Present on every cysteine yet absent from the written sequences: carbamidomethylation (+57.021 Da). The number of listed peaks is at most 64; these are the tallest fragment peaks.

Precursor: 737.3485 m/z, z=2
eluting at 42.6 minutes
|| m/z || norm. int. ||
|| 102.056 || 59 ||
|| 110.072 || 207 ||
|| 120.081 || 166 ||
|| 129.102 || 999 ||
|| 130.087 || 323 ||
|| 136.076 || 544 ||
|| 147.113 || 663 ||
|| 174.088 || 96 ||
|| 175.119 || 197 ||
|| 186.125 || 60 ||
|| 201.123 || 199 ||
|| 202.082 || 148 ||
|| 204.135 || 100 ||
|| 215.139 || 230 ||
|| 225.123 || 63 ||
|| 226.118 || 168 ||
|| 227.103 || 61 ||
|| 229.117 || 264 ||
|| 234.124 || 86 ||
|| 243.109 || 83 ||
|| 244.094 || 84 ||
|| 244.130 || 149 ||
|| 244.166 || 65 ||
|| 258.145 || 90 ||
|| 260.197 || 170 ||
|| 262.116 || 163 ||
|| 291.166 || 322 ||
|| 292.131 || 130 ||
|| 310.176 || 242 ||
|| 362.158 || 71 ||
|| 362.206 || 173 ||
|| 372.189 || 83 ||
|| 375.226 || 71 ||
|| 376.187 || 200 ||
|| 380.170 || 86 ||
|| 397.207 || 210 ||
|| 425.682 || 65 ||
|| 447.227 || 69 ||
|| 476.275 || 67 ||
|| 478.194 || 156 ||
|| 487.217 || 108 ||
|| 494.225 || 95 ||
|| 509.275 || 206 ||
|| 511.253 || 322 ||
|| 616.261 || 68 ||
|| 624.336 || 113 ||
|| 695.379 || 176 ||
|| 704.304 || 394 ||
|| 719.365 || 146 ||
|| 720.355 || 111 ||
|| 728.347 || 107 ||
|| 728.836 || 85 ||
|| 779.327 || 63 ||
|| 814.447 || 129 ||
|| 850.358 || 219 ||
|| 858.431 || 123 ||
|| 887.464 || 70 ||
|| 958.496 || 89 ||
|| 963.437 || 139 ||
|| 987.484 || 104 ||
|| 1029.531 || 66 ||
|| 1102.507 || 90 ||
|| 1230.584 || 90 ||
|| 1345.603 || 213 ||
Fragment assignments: 147.113 is y1 | 310.176 is y2 | 397.207 is y3 | 511.253 is y4 | 624.336 is y5 | 695.379 is y6 | 858.431 is y7 | 987.484 is y8 | 1102.507 is y9 | 1230.584 is y10 | 1345.603 is y11 | 244.130 is b2 | 372.189 is b3 | 487.217 is b4 | 616.261 is b5 | 779.327 is b6 | 850.358 is b7 | 425.682 is b7^2 | 963.437 is b8 | 129.102 is y1-H2O | 130.087 is y1-NH3 | 494.225 is y4-NH3 | 226.118 is b2-H2O | 227.103 is b2-NH3 | 728.347 is parent-H2O^2 | 728.836 is parent-NH3^2 | 174.088 is int(NS-CO) | 202.082 is int(NS) | 244.094 is int(DQ) | 102.056 is E immonium | 136.076 is Y immonium
Possible peptides:
#1 KDQDEYAINSYK, probability 99%
Modified residues: none | Formula: C64H96N16O24 | Precursor mass error: +2.8 ppm | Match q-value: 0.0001 | Source protein: Acetyl-CoA acetyltransferase homolog, mitochondrial (kat-1, Q22100) | Neutral mass: 1472.682 Da | Order not shown by the fragments: none

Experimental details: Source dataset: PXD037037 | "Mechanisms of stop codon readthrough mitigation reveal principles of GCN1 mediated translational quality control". The study's record names Caenorhabditis elegans and Homo sapiens. The protease used was trypsin. Run on Q Exactive HF, fragmented with HCD.